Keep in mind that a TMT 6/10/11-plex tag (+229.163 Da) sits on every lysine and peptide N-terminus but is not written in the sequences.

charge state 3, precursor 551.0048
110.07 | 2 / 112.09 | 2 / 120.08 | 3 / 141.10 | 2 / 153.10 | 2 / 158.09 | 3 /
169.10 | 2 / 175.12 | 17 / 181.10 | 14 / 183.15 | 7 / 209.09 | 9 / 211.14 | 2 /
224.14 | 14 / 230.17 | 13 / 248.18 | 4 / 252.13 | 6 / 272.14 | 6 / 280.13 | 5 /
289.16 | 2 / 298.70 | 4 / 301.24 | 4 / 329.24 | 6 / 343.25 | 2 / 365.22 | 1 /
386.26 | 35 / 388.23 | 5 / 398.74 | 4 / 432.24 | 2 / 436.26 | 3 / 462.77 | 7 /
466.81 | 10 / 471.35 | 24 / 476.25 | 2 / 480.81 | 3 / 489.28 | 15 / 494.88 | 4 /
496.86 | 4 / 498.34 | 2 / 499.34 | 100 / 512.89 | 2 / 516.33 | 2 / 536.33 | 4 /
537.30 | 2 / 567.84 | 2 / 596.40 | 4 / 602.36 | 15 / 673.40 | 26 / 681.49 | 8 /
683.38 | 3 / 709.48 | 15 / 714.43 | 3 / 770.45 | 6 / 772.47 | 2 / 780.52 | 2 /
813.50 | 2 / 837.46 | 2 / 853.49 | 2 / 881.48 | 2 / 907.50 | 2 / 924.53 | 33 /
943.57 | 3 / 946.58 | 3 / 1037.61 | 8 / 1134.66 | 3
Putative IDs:
1. VGIPIATPALTVNR, near certain, 99%
Elemental formula: C72[13C]4H132N19[15N]O20; Share of listed intensity explained: 75%; Bonds covered: 13 of 13; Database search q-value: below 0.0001; Stretches of unproven order: none
Peak assignments:
175.12 → y1
289.16 → y2
388.23 → y3
489.28 → y4
602.36 → y5
673.40 → y6
770.45 → y7
436.26 → y8++
329.24 → b1
386.26 → b2
499.34 → b3
596.40 → b4
709.48 → b5
780.52 → b6
158.09 → y1-NH3
272.14 → y2-NH3
853.49 → y8-H2O
924.53 → y9-H2O
462.77 → y9-H2O++
1037.61 → y10-H2O
1134.66 → y11-H2O
567.84 → y11-H2O++
301.24 → a1
471.35 → a3
681.49 → a5
141.10 → int. PA-CO
169.10 → int. PA
183.15 → int. IP-CO
211.14 → int. IP
112.09 → Imm-R-NH3
230.17 → intact tag

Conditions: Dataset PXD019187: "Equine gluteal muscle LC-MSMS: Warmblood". Species sampled: Equus caballus. Cleaved with trypsin. Acquisition was done on Q Exactive HF.